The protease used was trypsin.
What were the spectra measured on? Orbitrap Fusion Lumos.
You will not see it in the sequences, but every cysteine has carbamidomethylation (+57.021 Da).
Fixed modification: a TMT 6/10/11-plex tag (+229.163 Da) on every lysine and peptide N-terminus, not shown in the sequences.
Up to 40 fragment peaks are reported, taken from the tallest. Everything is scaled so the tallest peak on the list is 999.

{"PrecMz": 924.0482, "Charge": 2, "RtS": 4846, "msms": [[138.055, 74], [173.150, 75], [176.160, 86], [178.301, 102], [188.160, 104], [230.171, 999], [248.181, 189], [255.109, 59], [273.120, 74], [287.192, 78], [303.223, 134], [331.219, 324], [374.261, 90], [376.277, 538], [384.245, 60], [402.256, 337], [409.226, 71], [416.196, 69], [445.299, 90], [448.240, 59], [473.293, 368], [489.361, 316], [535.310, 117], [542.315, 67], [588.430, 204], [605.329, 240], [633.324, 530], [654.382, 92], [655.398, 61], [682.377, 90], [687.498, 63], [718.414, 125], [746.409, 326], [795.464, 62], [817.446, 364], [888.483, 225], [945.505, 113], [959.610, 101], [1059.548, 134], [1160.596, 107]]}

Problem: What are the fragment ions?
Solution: y1 at 376.28, y2 at 489.36, y3 at 588.43, y4 at 687.50, y7 at 959.61, b1 at 331.22, b2 at 402.26, b3 at 473.29, b4 at 633.32, b5 at 746.41, b6 at 817.45, b7 at 888.48, b8 at 945.51, b9 at 1059.55, b10 at 1160.60, b2-H2O at 384.25, a1 at 303.22, a2 at 374.26, a3 at 445.30, a4 at 605.33, a5 at 718.41, GNT-H2O internal at 255.11, GNT internal at 273.12, AACL internal at 416.20, cleaved tag at 230.17

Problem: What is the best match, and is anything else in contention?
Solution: TAACLAAGNTVVIK, probability 0.99

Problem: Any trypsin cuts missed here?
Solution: No missed cleavages.

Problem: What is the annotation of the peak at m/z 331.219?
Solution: You are looking at b1 at m/z 331.219, which corresponds to the first residue (T), charge 1+.